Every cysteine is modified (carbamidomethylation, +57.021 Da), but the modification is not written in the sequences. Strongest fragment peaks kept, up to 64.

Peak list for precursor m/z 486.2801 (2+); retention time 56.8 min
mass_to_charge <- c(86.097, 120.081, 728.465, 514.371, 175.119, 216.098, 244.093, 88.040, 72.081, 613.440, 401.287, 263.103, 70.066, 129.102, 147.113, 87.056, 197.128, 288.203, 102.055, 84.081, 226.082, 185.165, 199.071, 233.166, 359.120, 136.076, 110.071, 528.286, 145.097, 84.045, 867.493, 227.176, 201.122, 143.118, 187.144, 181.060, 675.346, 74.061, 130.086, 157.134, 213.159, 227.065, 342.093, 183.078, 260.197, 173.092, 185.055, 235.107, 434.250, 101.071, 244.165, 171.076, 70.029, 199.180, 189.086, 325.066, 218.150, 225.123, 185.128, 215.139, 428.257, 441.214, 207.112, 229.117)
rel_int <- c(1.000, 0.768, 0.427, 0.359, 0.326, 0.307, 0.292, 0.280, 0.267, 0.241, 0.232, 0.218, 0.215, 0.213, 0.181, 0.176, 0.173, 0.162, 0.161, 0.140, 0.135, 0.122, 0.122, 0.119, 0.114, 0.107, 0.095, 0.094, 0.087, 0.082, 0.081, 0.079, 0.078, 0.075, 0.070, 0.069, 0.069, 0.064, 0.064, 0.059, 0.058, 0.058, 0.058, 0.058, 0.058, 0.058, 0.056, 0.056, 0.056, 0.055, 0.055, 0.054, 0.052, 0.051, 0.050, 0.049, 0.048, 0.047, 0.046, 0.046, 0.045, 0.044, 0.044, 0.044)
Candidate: NEDVLLLR
Probability correct: 0.99
Not ruled out: none found
Modifications: none
Chemical formula: C42H74N12O14
Calculated monoisotopic mass: 970.5447 Da
Precursor error: +0.9 ppm
Share of listed intensity explained: 54%
Cleavages seen: 6 of 7
Protein match: Protein CIP2A (A0A7M7GB22)
Annotation:
mz,ion
72.081,imm V
84.045,imm E-H2O
86.097,imm L/I
87.056,a1
88.040,imm D
102.055,imm E
175.119,y1
185.165,VL-CO internal
199.180,LL-CO internal
213.159,VL internal
216.098,a2
226.082,b2-H2O
227.065,b2-NH3
227.176,LL internal
244.093,b2
288.203,y2
342.093,b3-NH3
359.120,b3
401.287,y3
514.371,y4
613.440,y5
728.465,y6

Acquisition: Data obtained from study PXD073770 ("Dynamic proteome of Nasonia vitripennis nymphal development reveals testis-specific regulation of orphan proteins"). The sample was obtained from Nasonia vitripennis. Digestion enzyme: trypsin. Acquisition was done on Q Exactive HF.